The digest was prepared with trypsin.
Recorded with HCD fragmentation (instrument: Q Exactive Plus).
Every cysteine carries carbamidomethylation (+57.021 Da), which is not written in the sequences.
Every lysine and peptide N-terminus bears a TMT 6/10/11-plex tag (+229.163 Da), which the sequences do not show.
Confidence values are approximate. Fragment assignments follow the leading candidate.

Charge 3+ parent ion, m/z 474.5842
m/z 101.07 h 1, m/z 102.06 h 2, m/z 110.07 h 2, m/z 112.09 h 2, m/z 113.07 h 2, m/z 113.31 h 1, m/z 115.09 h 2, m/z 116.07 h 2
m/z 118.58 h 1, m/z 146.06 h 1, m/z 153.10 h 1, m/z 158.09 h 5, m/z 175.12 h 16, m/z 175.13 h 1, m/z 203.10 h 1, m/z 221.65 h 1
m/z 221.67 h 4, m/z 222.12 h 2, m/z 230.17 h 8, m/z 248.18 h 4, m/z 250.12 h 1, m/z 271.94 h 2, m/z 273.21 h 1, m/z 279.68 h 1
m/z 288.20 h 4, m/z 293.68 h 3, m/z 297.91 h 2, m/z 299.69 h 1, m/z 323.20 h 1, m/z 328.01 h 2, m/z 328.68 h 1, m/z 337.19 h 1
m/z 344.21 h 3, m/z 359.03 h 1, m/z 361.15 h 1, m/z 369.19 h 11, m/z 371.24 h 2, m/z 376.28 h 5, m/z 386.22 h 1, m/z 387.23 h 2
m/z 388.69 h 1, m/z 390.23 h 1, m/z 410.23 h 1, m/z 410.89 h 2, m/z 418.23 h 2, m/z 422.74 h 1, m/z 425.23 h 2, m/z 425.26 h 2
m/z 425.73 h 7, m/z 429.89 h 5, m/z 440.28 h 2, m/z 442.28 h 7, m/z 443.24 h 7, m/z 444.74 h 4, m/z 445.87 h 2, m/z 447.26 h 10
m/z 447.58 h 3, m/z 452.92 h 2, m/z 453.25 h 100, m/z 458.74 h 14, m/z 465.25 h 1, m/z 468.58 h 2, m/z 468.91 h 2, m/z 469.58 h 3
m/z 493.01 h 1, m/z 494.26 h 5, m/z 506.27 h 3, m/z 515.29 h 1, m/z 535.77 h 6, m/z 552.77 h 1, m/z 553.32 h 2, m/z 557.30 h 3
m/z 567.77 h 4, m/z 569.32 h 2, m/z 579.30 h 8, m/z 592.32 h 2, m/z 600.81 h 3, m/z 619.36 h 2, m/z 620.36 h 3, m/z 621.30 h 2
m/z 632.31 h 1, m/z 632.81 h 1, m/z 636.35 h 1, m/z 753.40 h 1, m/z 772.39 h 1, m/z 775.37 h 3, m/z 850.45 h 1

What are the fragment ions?
y1 at 175.12 | y2 at 288.20 | y4 at 506.27 | y5 at 621.30 | b3^2 at 293.68 | b4^2 at 337.19 | b6^2 at 458.74 | b7^2 at 494.26 | b8^2 at 567.77 | y1-NH3 at 158.09 | y3-CH4SO at 371.24 | y4-CH4SO at 442.28 | y5-CH4SO at 557.30 | y7-CH4SO at 772.39 | b2-NH3 at 440.28 | b3-NH3 at 569.32 | b4-NH3^2 at 328.68 | prec-CH4SO^3 at 453.25 | prec-H2O^3 at 468.58 | prec-NH3^3 at 468.91 | Q immonium at 101.07 | E immonium at 102.06 | R-NH3 immonium at 112.09 | cleaved tag at 230.17

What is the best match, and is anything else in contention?
RAESQDAM[Oxidation]LR (prob. 0.99)

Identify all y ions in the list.
y1, y2, y4 and y5.

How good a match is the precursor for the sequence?
Referenced to the computed m/z of 474.5838, the error is +0.9 ppm.

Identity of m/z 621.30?
At m/z 621.30: y5, corresponding to the last 5 residues (DAMLR), charge 1+.